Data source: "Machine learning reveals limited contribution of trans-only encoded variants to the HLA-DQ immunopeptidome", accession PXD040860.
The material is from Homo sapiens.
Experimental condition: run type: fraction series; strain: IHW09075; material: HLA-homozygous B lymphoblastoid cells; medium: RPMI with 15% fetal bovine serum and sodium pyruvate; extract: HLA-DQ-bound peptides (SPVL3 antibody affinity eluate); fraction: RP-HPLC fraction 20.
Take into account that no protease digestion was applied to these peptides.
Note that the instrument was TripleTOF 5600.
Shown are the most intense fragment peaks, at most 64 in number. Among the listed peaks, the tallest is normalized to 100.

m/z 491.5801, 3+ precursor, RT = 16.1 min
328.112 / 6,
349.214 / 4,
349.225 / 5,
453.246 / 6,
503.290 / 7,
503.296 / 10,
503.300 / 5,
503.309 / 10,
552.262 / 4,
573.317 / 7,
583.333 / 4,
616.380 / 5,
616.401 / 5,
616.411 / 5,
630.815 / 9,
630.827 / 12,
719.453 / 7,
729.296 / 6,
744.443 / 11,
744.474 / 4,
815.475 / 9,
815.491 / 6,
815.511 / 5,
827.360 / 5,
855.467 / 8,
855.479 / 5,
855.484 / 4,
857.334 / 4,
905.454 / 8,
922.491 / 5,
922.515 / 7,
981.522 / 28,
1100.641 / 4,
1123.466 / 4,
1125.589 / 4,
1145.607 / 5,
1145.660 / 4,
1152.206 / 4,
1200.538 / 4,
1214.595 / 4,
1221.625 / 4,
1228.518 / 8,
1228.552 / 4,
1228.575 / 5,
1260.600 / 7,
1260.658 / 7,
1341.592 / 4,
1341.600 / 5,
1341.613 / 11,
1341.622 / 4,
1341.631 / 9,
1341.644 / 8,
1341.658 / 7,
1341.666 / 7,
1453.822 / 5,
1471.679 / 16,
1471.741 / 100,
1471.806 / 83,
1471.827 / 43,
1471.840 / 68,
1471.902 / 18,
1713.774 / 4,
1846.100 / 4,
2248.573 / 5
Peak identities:
744.443  y6
503.296  y4
815.475  y7
630.815  y11++
573.317  y10++
1260.658  y11
729.296  b7
328.112  b3
616.380  y5
1145.607  y10
857.334  b8
Match: DPDGSWAQIAEKR
Est. probability: 90%
Share of listed intensity explained: 11% | Backbone bonds with an ion: 6 of 12 | Protein match: Immunoglobulin superfamily member 8 (IGSF8, Q969P0) | Organism: Homo sapiens | Precursor neutral mass: 1471.718 Da